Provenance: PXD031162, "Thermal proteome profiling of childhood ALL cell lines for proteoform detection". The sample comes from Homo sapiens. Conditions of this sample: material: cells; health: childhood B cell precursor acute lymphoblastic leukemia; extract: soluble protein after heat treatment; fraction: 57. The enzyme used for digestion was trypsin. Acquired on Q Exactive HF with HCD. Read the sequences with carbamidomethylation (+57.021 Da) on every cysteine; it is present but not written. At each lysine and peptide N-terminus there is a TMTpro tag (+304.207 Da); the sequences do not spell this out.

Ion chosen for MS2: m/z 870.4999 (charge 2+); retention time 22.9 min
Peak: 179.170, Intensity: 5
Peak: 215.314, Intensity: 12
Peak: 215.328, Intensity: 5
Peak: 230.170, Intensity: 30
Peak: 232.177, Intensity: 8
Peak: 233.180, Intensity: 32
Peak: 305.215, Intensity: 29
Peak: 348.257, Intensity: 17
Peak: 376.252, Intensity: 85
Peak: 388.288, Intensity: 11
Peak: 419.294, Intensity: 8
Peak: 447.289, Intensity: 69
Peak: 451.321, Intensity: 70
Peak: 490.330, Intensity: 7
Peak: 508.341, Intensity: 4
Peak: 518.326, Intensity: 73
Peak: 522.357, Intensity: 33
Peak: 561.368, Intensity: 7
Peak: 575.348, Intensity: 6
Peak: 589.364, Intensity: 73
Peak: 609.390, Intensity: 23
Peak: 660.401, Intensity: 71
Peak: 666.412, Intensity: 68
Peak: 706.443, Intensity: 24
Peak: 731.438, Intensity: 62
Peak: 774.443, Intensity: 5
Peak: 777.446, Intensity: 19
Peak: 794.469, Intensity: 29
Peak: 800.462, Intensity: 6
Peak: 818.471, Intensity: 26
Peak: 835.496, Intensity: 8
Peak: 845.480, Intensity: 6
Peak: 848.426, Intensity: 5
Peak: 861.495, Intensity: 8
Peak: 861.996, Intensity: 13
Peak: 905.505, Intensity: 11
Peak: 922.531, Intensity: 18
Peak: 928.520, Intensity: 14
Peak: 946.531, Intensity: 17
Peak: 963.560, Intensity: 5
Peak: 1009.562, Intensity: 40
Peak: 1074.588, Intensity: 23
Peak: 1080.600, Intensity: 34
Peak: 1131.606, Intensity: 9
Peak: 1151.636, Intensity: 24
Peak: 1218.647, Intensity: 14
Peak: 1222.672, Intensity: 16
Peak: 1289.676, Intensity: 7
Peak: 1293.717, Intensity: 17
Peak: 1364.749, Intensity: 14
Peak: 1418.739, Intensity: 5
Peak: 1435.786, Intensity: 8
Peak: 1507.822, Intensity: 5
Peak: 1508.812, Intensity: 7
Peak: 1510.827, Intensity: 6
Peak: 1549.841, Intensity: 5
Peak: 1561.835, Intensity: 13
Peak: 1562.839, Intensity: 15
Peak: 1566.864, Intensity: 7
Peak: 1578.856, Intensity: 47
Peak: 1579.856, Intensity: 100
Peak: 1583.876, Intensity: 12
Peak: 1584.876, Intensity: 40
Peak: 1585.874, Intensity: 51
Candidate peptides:
  AAAAAASQQGSAK (99%)
Modifications: only the fixed ones
Chemical formula: C61[13C]14H128N18[15N]4O24
Calculated mass: 1738.9823 Da
Mass error: +1.7 ppm
Intensity explained: 68%
Taxon: Homo sapiens
Neutral mass: 1738.985 Da
Stretches of unproven order: none
Marked peaks:
Peak: 179.170, Intensity: 5 <?>
Peak: 215.314, Intensity: 12 <?>
Peak: 215.328, Intensity: 5 <?>
Peak: 230.170, Intensity: 30 <?>
Peak: 232.177, Intensity: 8 <?>
Peak: 233.180, Intensity: 32 <?>
Peak: 305.215, Intensity: 29 <intact tag>
Peak: 348.257, Intensity: 17 <a1>
Peak: 376.252, Intensity: 85 <b1>
Peak: 388.288, Intensity: 11 <?>
Peak: 419.294, Intensity: 8 <a2>
Peak: 447.289, Intensity: 69 <b2>
Peak: 451.321, Intensity: 70 <y1>
Peak: 490.330, Intensity: 7 <a3>
Peak: 508.341, Intensity: 4 <?>
Peak: 518.326, Intensity: 73 <b3>
Peak: 522.357, Intensity: 33 <y2>
Peak: 561.368, Intensity: 7 <a4>
Peak: 575.348, Intensity: 6 <?>
Peak: 589.364, Intensity: 73 <b4>
Peak: 609.390, Intensity: 23 <y3>
Peak: 660.401, Intensity: 71 <b5>
Peak: 666.412, Intensity: 68 <y4>
Peak: 706.443, Intensity: 24 <?>
Peak: 731.438, Intensity: 62 <b6>
Peak: 774.443, Intensity: 5 <?>
Peak: 777.446, Intensity: 19 <y5-NH3>
Peak: 794.469, Intensity: 29 <y5>
Peak: 800.462, Intensity: 6 <b7-H2O>
Peak: 818.471, Intensity: 26 <b7>
Peak: 835.496, Intensity: 8 <?>
Peak: 845.480, Intensity: 6 <?>
Peak: 848.426, Intensity: 5 <?>
Peak: 861.495, Intensity: 8 <precursor-H2O(2+)>
Peak: 861.996, Intensity: 13 <precursor-H2O(2+) M+1>
Peak: 905.505, Intensity: 11 <y6-NH3>
Peak: 922.531, Intensity: 18 <y6>
Peak: 928.520, Intensity: 14 <b8-H2O>
Peak: 946.531, Intensity: 17 <b8>
Peak: 963.560, Intensity: 5 <?>
Peak: 1009.562, Intensity: 40 <y7>
Peak: 1074.588, Intensity: 23 <b9>
Peak: 1080.600, Intensity: 34 <y8>
Peak: 1131.606, Intensity: 9 <b10>
Peak: 1151.636, Intensity: 24 <y9>
Peak: 1218.647, Intensity: 14 <b11>
Peak: 1222.672, Intensity: 16 <y10>
Peak: 1289.676, Intensity: 7 <b12>
Peak: 1293.717, Intensity: 17 <y11>
Peak: 1364.749, Intensity: 14 <y12>
Peak: 1418.739, Intensity: 5 <?>
Peak: 1435.786, Intensity: 8 <?>
Peak: 1507.822, Intensity: 5 <?>
Peak: 1508.812, Intensity: 7 <?>
Peak: 1510.827, Intensity: 6 <?>
Peak: 1549.841, Intensity: 5 <?>
Peak: 1561.835, Intensity: 13 <?>
Peak: 1562.839, Intensity: 15 <?>
Peak: 1566.864, Intensity: 7 <?>
Peak: 1578.856, Intensity: 47 <?>
Peak: 1579.856, Intensity: 100 <?>
Peak: 1583.876, Intensity: 12 <?>
Peak: 1584.876, Intensity: 40 <?>
Peak: 1585.874, Intensity: 51 <?>